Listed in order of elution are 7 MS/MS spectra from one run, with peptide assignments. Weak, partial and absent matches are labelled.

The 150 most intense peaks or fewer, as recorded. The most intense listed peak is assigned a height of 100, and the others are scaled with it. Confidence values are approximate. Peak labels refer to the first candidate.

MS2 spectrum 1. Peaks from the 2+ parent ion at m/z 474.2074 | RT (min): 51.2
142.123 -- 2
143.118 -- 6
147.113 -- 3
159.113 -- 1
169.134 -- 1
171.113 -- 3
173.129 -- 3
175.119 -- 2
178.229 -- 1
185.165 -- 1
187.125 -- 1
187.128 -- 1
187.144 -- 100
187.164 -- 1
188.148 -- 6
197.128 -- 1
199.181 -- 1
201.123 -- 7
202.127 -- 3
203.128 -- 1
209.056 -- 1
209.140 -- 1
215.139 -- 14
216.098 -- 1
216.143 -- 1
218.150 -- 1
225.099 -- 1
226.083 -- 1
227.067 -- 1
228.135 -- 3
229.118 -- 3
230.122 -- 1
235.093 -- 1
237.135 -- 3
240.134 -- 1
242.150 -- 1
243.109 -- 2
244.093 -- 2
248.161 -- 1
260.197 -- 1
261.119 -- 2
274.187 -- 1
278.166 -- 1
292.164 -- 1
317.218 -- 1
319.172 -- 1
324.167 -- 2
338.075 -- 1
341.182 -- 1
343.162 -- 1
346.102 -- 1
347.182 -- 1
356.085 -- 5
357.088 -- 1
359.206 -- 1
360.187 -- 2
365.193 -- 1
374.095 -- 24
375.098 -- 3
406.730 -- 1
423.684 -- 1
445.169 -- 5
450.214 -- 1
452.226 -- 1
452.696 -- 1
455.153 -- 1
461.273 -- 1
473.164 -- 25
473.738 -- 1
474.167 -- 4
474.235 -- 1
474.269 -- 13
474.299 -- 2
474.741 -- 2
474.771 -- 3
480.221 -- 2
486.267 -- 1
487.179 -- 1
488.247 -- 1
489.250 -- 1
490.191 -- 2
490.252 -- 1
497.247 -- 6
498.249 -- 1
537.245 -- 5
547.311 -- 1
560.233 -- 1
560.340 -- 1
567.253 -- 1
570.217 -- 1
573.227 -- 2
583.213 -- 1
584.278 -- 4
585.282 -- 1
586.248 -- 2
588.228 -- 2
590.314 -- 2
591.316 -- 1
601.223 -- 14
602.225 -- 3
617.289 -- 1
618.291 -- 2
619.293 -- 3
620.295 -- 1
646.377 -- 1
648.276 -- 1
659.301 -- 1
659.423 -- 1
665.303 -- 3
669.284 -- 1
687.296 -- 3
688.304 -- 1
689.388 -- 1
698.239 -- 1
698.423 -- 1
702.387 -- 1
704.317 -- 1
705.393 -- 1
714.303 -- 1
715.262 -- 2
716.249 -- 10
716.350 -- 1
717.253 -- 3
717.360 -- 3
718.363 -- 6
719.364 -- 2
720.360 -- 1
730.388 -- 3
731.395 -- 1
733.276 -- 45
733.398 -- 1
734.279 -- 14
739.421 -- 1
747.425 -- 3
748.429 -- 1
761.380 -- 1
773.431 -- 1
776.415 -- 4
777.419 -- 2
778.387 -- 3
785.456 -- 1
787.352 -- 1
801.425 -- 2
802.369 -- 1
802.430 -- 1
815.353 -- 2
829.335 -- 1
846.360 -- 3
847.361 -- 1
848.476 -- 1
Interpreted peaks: no ion series assigned
Leading candidate: unidentified
Precursor neutral mass: 946.400 Da

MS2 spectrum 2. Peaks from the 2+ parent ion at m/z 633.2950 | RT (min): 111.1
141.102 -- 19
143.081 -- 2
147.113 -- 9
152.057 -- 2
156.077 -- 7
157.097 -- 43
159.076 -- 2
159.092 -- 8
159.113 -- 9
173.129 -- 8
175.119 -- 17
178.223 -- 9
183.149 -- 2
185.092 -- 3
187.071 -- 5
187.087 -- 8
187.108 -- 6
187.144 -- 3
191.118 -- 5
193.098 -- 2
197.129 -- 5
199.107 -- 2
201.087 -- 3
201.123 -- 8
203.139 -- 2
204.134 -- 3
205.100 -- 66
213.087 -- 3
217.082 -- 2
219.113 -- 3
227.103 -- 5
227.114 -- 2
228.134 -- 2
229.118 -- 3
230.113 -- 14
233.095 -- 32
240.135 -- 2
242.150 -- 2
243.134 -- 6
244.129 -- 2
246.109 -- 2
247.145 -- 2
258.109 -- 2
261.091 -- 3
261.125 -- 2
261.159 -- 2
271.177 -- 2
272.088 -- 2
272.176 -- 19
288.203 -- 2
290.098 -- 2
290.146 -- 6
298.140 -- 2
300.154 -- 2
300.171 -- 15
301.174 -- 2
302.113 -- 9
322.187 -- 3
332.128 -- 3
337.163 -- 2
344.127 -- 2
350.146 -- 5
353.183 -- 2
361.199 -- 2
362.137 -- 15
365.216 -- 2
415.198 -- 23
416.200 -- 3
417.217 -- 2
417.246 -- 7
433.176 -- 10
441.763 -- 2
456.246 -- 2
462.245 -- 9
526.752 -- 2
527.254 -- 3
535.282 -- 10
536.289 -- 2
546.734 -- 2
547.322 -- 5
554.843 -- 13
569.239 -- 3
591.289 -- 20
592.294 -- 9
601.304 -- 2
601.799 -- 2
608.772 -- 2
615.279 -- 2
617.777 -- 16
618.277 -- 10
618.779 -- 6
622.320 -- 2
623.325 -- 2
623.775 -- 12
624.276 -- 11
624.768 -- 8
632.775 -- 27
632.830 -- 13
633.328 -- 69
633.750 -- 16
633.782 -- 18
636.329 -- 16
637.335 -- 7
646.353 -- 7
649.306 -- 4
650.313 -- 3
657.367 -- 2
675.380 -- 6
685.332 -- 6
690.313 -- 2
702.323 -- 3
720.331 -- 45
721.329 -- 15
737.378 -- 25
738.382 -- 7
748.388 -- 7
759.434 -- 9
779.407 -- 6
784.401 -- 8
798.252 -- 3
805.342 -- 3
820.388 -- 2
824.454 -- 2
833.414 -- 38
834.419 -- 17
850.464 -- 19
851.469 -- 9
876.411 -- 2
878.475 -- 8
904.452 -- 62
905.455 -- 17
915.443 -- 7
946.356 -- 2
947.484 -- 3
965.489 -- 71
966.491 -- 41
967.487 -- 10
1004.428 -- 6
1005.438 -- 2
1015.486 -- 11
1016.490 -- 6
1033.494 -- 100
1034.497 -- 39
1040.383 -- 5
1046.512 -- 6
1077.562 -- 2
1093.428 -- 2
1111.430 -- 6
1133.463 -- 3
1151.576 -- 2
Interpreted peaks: no ion series assigned
Leading candidate: none found
Precursor neutral mass: 1264.575 Da

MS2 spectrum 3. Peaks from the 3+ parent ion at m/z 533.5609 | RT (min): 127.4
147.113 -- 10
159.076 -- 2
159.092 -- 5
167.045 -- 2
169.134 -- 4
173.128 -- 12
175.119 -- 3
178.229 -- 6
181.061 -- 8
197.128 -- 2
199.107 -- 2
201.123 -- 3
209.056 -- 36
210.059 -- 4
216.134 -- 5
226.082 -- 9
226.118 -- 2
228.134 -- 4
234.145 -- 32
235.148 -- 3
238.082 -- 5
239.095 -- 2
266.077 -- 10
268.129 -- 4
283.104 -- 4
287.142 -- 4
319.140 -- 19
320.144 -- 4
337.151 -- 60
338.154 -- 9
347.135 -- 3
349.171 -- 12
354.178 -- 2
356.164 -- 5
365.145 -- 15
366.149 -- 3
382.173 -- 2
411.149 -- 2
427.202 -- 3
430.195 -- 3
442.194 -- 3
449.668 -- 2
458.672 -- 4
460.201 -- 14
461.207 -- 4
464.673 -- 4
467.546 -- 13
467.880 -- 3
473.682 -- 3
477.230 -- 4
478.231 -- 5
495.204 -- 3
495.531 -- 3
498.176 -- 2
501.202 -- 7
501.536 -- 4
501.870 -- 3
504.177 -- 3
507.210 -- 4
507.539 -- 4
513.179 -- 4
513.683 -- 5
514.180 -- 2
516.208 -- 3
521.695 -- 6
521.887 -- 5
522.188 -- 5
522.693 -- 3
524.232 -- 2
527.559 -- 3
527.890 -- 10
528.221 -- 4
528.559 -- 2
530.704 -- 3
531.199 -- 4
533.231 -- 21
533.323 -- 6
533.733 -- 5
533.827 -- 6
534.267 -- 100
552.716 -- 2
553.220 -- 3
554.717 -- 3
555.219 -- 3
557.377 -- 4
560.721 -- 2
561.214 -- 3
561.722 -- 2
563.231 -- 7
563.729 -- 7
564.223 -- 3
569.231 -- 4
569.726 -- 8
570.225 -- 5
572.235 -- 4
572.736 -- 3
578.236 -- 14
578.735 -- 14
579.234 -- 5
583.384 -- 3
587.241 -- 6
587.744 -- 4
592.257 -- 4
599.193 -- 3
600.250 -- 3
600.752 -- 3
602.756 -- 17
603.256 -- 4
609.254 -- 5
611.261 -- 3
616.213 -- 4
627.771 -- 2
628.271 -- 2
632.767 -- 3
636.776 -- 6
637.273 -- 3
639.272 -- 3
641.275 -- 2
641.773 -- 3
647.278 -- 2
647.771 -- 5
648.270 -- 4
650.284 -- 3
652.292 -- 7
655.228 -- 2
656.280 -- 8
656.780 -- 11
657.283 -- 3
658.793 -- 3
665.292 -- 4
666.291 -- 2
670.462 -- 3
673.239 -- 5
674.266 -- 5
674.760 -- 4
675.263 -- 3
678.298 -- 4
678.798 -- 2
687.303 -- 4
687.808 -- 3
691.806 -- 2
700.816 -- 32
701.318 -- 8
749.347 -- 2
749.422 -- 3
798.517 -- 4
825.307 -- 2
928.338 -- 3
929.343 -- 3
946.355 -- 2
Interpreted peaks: no ion series assigned
Leading candidate: unassigned
Precursor neutral mass: 1597.661 Da

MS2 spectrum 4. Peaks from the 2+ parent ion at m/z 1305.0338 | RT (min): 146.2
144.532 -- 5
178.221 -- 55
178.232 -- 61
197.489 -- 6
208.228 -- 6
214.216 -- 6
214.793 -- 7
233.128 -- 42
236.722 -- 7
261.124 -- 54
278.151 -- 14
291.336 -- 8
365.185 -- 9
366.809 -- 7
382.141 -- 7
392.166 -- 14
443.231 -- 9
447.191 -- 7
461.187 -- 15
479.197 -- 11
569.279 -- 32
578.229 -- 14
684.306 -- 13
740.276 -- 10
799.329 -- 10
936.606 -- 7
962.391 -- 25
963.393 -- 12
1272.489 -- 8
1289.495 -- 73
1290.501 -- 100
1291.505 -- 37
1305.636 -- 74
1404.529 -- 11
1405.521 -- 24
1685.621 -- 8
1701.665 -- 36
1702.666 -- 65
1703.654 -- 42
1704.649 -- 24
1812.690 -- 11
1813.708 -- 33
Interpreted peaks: no ion series assigned
Leading candidate: unidentified
Precursor neutral mass: 2608.053 Da
Seems to contain ions of: GEPYMSIQPAEDPDDYDDGFSMK (2+), giving y2 278.151, y3 365.185, b4 447.191, y5 569.279, b5 578.229, y6 684.306, y7 799.329, y8 962.391, y11 1289.495, y12 1404.529, y15 1701.665

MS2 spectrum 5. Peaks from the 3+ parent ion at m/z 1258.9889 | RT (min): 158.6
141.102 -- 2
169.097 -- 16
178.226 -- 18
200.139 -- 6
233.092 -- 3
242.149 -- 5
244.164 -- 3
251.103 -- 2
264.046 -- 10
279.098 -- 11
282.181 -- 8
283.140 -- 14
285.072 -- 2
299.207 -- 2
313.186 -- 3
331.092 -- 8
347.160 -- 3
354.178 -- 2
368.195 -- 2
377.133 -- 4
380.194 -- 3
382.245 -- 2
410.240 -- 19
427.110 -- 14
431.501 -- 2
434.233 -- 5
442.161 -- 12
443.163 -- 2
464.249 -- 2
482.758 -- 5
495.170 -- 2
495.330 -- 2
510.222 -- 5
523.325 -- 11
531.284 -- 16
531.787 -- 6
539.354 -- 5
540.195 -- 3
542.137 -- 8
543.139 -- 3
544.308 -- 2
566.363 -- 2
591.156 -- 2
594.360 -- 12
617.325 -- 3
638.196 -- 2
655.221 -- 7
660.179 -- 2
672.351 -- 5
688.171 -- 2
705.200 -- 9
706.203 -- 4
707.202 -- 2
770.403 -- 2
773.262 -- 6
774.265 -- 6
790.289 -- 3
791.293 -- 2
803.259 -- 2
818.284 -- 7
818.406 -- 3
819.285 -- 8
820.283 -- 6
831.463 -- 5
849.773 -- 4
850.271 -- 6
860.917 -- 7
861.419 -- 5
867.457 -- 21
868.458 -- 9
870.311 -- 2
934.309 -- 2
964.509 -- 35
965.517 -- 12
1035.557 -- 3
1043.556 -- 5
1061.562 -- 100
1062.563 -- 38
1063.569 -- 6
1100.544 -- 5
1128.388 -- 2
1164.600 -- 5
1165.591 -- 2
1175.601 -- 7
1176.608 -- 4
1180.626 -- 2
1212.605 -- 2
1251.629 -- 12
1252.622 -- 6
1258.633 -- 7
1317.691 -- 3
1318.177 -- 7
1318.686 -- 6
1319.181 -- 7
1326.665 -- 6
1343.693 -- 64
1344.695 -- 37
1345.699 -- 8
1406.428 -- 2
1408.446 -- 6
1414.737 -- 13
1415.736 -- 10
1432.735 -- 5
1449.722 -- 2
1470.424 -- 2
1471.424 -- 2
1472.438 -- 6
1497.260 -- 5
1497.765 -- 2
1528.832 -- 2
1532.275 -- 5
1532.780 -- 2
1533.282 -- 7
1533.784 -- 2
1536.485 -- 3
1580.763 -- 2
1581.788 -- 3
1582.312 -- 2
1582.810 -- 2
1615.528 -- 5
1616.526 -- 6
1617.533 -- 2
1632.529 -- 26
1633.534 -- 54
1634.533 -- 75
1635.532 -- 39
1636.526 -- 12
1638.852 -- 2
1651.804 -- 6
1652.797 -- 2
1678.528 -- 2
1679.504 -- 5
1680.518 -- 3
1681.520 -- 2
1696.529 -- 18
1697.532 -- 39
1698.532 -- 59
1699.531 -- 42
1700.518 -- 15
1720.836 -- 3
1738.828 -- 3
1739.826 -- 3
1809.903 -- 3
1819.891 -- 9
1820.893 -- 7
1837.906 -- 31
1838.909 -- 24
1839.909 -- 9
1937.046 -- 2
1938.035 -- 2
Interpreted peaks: no ion series assigned
Leading candidate: not identified
Precursor neutral mass: 3773.945 Da

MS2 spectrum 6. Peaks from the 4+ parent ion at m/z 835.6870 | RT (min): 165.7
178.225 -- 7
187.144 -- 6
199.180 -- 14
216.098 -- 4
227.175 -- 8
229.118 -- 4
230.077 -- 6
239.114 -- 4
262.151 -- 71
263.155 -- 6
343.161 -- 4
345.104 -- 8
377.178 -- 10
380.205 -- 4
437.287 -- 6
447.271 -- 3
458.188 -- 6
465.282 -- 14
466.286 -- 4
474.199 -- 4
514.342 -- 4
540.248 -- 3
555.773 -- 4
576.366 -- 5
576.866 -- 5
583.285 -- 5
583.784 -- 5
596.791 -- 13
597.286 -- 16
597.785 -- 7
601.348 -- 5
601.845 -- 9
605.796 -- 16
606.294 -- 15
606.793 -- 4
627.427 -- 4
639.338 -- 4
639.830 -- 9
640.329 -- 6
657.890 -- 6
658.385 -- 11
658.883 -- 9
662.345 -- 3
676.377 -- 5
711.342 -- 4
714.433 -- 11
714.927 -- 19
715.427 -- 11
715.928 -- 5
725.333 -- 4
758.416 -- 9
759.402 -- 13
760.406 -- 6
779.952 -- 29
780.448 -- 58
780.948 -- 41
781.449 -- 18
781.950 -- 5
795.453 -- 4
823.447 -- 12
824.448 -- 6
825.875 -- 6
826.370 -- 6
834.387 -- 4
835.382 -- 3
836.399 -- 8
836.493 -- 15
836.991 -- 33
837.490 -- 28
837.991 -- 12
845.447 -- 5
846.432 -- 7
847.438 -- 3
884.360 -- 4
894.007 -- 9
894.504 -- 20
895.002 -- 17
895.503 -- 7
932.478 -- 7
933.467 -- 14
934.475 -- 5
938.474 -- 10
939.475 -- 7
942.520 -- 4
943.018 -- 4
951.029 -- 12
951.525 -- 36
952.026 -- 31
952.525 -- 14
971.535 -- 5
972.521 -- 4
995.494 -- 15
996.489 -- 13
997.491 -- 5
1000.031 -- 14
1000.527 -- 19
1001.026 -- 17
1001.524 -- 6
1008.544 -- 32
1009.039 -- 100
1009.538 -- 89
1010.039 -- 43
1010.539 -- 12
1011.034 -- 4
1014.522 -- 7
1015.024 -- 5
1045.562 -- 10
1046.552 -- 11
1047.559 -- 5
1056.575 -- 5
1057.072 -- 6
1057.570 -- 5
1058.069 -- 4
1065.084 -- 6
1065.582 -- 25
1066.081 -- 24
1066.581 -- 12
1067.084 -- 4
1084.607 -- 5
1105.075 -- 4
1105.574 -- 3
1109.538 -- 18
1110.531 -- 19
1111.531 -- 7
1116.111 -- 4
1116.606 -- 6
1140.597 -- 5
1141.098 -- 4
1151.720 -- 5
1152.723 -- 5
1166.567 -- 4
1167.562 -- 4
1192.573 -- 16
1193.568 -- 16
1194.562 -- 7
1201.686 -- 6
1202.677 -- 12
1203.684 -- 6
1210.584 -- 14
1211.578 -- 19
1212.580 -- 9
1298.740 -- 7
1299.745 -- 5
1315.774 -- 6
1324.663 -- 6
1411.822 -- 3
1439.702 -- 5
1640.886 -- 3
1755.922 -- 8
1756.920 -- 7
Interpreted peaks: no ion series assigned
Leading candidate: unknown
Precursor neutral mass: 3338.719 Da

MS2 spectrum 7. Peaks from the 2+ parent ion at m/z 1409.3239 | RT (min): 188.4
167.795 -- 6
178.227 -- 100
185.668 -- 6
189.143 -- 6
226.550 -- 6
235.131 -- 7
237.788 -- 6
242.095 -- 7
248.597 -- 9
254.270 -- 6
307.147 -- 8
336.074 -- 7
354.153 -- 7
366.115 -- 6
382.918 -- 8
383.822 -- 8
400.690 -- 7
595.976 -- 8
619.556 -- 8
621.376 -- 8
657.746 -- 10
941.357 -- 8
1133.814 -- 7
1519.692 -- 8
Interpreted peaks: no ion series assigned
Leading candidate: unidentified
Precursor neutral mass: 2816.633 Da

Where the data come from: The sample material stems from Mus musculus. Conditions of this sample: strain: TSGFP trophoblast stem cell line; material: trophoblast stem cells; genotype: Tbl1x-3xFlag overexpression; treatment: PD0325901; dose: 3 µM; extract: anti-FLAG co-immunoprecipitation of nuclear extract, on-bead digest; method: Orbitrap Fusion Lumos. Proteolytic enzyme: trypsin. Peptide fragmentation: HCD.